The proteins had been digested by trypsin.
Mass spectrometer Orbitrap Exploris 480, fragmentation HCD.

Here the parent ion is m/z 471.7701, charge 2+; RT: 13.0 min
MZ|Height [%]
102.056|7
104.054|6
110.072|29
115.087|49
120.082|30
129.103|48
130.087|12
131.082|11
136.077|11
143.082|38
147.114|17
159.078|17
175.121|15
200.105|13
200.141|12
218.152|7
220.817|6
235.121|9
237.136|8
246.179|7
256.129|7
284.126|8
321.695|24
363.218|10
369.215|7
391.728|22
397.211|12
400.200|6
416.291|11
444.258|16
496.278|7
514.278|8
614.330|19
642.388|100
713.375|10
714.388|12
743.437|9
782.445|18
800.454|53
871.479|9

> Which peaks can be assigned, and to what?
y1 +K at 147.114, y2 +V at 246.179, y4 +GL at 416.291, y6 +PE at 642.388, y6^2+ at 321.695, y7 +T at 743.437, y8 +G at 800.454, y9 +A at 871.479, b2 +AA at 143.082, b3 +G at 200.105, y1-H2O at 129.103, y1-NH3 at 130.087, y7-H2O^2+ at 363.218, y8-H2O at 782.445, y8-H2O^2+ at 391.728, a2 at 115.087, internal-GT-CO at 131.082, internal-GT at 159.078, internal-GTP at 256.129, internal-PEG at 284.126, internal-PEGL at 397.211, internal-PEGLV at 496.278, imm(E) at 102.056

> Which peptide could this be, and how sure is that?
* AAGTPEGLVK (prob. 0.99)

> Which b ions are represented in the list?
b2 and b3.

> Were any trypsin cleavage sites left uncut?
Count: 0.

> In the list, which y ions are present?
y1, y2, y4, y6, y7, y8 and y9.

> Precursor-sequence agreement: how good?
Expected m/z 471.7664; deviation +7.9 ppm.